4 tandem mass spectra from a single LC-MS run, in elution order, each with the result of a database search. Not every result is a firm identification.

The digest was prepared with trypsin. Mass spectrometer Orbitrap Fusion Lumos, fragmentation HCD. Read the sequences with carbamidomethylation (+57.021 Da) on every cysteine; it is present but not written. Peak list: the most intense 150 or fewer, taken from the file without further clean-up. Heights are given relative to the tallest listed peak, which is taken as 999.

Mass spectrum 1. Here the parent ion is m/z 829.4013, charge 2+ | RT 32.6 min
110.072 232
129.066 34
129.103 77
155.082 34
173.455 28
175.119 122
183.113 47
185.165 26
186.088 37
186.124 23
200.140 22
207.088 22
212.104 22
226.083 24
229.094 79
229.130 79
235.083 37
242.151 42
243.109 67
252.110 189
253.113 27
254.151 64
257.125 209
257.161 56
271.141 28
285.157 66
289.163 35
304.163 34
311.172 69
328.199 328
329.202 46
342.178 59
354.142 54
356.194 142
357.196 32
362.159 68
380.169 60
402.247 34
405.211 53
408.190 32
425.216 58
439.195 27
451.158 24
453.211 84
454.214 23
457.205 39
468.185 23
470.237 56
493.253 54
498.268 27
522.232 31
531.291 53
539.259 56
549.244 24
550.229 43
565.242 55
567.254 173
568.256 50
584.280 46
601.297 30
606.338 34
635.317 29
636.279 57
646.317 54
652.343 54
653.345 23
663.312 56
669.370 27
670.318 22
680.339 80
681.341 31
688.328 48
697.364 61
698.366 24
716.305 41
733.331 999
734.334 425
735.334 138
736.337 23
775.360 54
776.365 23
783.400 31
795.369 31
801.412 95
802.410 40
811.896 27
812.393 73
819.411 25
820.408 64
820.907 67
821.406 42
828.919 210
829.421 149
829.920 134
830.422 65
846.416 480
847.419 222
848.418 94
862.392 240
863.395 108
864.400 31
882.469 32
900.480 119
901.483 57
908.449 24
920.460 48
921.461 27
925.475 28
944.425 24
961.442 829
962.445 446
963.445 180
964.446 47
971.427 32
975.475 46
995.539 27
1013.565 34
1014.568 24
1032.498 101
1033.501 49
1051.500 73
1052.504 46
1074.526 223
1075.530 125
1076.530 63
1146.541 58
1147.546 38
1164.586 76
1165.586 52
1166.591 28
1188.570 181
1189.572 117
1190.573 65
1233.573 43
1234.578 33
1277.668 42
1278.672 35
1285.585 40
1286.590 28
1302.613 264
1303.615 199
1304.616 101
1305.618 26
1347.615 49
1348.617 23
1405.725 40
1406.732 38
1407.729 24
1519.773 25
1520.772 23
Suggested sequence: AGAGVNNIDLPACSE(me)R (confidence 0.75); another sequence or form (confidence 0.25)
Ion assignments: 733.33: y6 | 961.44: y8 | 846.42: y7 | 962.45: y8 13C | 734.33: y6 13C | 328.20: a5 | 1302.61: y11 | 1074.53: y9 | 847.42: y7 13C | 257.13: b4 | 1303.62: y11 13C | 1188.57: y10 | 963.45: y8 13C2 | 567.25: b7-NH3 | 356.19: b5 | 735.33: y6 13C2 | 1075.53: y9 13C | 175.12: y1 | 1189.57: y10 13C | 1304.62: y11 13C2 | 848.42: y7 13C2 | 453.21: b6-NH3 | 680.34: b8-NH3 | 229.13: a4 | 229.09: int NN | 812.39: b9 | 285.16: int GAGV | 1190.57: y10 13C2 | 1076.53: y9 13C2 | 697.36: b8 | 342.18: int NNI | 636.28: y5 | 470.24: b6 | 565.24: y4 | 405.21: y3 | 568.26: b7-NH3 13C | 964.45: y8 13C3 | 329.20: a5 13C | 584.28: b7 | 716.31: y6-NH3 | 1285.59: y11-NH3 | 457.21: int NNID | 186.09: int GAG | 129.07: b2 | 357.20: b5 13C | 795.37: b9-NH3 | 681.34: b8-NH3 13C | 1286.59: y11-NH3 13C | 271.14: int GVN | 925.48: b10 | 669.37: a8 | 1305.62: y11 13C3 | 908.45: b10-NH3 | 698.37: b8 13C | 944.43: y8-NH3 | 736.34: y6 13C3 | 454.21: b6-NH3 13C

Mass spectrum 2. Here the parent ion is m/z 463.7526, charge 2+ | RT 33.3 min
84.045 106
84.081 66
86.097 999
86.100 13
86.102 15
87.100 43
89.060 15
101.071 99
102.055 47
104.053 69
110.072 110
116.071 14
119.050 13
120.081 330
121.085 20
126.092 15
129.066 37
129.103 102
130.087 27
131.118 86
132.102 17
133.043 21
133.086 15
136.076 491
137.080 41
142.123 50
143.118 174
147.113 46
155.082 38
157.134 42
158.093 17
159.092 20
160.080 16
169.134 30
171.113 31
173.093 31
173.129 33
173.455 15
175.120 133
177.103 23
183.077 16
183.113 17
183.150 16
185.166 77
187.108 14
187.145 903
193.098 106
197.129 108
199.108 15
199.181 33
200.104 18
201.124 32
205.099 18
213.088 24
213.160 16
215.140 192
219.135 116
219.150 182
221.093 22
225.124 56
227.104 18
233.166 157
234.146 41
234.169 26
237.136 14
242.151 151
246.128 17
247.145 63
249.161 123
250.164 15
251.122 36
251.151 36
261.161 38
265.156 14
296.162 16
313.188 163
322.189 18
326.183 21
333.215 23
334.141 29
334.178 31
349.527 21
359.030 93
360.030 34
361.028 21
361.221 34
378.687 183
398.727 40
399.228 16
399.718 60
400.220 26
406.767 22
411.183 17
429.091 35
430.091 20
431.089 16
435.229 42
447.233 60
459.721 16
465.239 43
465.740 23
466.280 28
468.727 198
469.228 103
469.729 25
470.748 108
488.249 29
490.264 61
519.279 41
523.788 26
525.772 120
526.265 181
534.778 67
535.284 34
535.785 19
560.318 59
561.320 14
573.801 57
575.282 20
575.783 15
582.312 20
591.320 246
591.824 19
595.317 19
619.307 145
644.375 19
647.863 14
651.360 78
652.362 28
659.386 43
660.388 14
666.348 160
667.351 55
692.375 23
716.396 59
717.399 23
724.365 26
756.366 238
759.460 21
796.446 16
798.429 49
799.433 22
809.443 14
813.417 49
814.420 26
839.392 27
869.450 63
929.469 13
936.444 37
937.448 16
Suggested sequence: IFFGEVSK (confidence 0.80); another sequence or form (confidence 0.20)
Ion assignments: 86.10: immonium L/I | 120.08: immonium F | 666.35: y6 | 233.17: a2 | 84.05: immonium E-H2O | 129.10: y1-H2O | 84.08: immonium K-NH3 | 667.35: y6 13C | 813.42: y7 | 102.06: immonium E | 147.11: y1 | 87.10: immonium L/I 13C | 519.28: y5 | 234.15: y2 | 261.16: b2 | 334.14: int FGE | 130.09: y1-NH3 | 814.42: y7 13C | 234.17: a2 13C | 333.22: y3 | 121.09: immonium F 13C

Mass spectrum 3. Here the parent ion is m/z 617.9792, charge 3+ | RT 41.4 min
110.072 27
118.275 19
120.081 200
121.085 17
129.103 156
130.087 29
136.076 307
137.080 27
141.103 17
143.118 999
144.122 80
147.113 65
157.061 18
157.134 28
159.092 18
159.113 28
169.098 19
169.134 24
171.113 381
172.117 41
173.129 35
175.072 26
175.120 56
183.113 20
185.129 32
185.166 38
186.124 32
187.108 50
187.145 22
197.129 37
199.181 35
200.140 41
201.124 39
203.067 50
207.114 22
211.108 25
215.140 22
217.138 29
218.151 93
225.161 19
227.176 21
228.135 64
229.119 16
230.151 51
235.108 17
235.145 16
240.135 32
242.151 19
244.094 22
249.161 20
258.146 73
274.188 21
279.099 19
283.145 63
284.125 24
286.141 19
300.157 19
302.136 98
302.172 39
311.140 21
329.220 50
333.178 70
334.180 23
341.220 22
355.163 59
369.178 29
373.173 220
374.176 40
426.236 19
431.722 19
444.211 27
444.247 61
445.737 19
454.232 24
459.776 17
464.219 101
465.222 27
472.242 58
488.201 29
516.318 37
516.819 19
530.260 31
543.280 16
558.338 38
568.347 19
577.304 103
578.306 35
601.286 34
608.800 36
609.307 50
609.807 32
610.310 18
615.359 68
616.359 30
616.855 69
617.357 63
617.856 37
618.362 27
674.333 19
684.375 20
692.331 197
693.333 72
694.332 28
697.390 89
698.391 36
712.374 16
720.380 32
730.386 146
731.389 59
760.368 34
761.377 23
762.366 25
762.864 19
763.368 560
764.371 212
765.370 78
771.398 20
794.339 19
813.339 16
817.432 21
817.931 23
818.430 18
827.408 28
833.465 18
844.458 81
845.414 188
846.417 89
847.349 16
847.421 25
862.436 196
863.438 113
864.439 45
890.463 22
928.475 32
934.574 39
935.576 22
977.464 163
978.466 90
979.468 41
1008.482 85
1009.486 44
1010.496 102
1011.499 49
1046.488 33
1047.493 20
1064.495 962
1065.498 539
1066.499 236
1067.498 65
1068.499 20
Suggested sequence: TKVPAAEFYDN(deam)GGNLVR (confidence 0.99)
Explained intensity: 17% | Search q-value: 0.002
Ion assignments: 136.08: immonium Y | 120.08: immonium F | 845.41: y8 | 730.39: y7 | 697.39: b7 | 846.42: y8 13C | 1008.48: y9 | 844.46: b8 | 615.36: y6 | 731.39: y7 13C | 175.12: y1 | 230.15: b2 | 329.22: b3 | 1009.49: y9 13C | 558.34: y5 | 698.39: b7 13C | 616.36: y6 13C | 827.41: y8-H2O | 137.08: immonium Y 13C | 762.37: y14++ | 847.42: y8 13C2 | 274.19: y2 | 249.16: b5++ | 568.35: b6 | 762.86: y14++ 13C | 121.09: immonium F 13C

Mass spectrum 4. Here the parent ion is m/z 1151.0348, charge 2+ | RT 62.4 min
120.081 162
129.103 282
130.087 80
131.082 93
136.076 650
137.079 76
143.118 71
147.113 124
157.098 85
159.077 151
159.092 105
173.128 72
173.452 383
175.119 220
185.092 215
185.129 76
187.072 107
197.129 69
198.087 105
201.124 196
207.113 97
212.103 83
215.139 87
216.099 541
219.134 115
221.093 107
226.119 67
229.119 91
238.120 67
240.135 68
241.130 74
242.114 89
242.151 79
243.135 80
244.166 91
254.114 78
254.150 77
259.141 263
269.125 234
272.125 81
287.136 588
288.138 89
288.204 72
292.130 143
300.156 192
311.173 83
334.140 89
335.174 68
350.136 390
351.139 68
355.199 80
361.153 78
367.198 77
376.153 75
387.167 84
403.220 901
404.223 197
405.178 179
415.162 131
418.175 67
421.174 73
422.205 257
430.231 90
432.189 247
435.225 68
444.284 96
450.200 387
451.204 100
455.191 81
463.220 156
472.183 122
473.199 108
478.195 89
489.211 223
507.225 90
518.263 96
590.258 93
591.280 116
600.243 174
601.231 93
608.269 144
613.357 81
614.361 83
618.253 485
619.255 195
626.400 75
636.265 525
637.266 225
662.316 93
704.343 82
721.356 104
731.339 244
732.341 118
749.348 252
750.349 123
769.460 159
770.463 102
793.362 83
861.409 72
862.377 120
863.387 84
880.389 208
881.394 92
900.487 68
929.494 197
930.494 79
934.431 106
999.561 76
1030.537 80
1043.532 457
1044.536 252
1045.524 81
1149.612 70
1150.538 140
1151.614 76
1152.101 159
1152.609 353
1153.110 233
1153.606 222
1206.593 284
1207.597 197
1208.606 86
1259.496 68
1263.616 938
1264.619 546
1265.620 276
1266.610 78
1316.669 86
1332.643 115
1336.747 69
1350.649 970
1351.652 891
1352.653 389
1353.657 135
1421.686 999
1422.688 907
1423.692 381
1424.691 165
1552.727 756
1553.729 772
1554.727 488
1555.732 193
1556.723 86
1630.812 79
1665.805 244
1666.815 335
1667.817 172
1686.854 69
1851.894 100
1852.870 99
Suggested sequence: SAGAYGEIMASGYNCRPLPSSL (confidence 0.99)
Explained intensity: 74% | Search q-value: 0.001
Ion assignments: 1421.69: y13 | 1350.65: y12 | 1263.62: y11 | 1422.69: y13 13C | 403.22: y4 | 1351.65: y12 13C | 1553.73: y14 13C | 1552.73: y14 | 136.08: immonium Y | 287.14: b4 | 1264.62: y11 13C | 216.10: b3 | 636.27: b7 | 1554.73: y14 13C2 | 618.25: b7-H2O | 1043.53: y9 | 350.14: int YGE | 1352.65: y12 13C2 | 450.20: b5 | 1423.69: y13 13C2 | 1666.82: y15 13C | 1206.59: y10 | 1265.62: y11 13C2 | 259.14: a4 | 422.21: a5 | 1044.54: y9 13C | 749.35: b8 | 432.19: b5-H2O | 731.34: b8-H2O | 1665.81: y15 | 269.13: b4-H2O | 637.27: b7 13C | 489.21: b6-H2O | 185.09: int PS | 880.39: b9 | 929.49: y8 | 404.22: y4 13C | 1207.60: y10 13C | 201.12: y2-H2O | 619.26: b7-H2O 13C | 1555.73: y14 13C3 | 300.16: int GEI | 1667.82: y15 13C2 | 1424.69: y13 13C3 | 769.46: y7 | 463.22: int YGEI | 159.08: b2 | 608.27: a7 | 292.13: int GAY | 1353.66: y12 13C3 | 750.35: b8 13C | 862.38: b9-H2O | 732.34: b8-H2O 13C | 219.13: y2 | 1332.64: y12-H2O | 187.07: int GE | 221.09: int YG | 198.09: b3-H2O | 721.36: a8 | 770.46: y7 13C | 451.20: b5 13C | 1851.89: y17 | 131.08: a2 | 881.39: b9 13C | 507.23: b6 | 288.14: b4 13C | 215.14: int EI-CO | 1208.61: y10 13C2 | 157.10: int PS-CO | 863.39: b9-H2O 13C | 272.13: int PSS | 613.36: y6 | 243.14: int EI | 930.49: y8 13C | 254.11: int PSS-H2O | 137.08: immonium Y 13C | 421.17: int AYGE | 351.14: int YGE 13C